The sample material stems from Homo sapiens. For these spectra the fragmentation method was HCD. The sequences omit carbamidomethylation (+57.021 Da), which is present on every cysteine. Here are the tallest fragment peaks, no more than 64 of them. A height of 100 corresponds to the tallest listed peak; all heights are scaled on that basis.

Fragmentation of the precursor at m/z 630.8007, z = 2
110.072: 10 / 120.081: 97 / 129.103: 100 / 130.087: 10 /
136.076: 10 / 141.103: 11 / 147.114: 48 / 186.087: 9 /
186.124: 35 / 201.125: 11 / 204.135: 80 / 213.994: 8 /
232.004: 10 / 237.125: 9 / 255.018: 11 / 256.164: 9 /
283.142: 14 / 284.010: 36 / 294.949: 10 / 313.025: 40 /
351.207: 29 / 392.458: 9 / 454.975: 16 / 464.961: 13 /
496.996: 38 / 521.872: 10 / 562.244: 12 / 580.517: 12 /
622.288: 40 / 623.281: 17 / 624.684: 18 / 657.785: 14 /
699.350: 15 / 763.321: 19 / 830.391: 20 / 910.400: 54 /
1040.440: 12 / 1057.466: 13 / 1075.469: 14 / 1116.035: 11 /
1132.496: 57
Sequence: KGNMMSNFFGK
Confidence in the match: near certain
Precursor mass error: +6.1 ppm
Matched intensity: 66%
Cleavages seen: 8 of 10
Protein's organism: Homo sapiens
Residues whose order the peaks leave open: N3-M4, S6-N7
What each peak is: Imm-F (120.081), y1-H2O+ (129.103), y1-NH3+ (130.087), y1+ (147.114), b2+ (186.124), y2+ (204.135), b3-NH3+ (283.142), y3+ (351.207), b5+ (562.244), precursor-NH3++ (622.288), y6+ (699.350), b7+ (763.321), y7+ (830.391), b8+ (910.400), b9-NH3+ (1040.440), b9+ (1057.466), y9+ (1075.469), y10+ (1132.496)